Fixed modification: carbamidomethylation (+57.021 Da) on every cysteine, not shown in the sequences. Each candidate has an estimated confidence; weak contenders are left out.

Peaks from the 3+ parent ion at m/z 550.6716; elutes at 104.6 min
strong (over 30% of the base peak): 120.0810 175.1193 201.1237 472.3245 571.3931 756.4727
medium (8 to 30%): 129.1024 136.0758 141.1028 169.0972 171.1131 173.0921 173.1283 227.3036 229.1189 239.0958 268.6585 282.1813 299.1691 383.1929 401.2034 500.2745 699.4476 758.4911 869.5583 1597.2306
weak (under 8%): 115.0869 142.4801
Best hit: VETAVPALLGQVALLR (almost certain, 99%)
Mods: none
Error: +3.3 ppm
Bonds covered: 9 of 15
Source protein: Ribosomal RNA small subunit methyltransferase E (MXAN_2027, Q1DAR7)
Location: 227-242
Taxon: Myxococcus xanthus
Ions assigned: internal-PA-CO at 141.10 | internal-PA at 169.10 | internal-AV at 171.11 | internal-TA at 173.09 | y1 at 175.12 | a2 at 201.12 | b2 at 229.12 | internal-PAL at 282.18 | internal-LGQ at 299.17 | b4-H2O at 383.19 | b4 at 401.20 | y4 at 472.32 | b5 at 500.27 | y5 at 571.39 | y6 at 699.45 | y7 at 756.47 | y8 at 869.56

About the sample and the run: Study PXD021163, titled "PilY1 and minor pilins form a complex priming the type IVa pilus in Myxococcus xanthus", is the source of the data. The sample analysed here came from Myxococcus xanthus DK 1622. The sample: strain: DK1622 derivative. The proteins underwent trypsin digestion. The instrument was Q Exactive.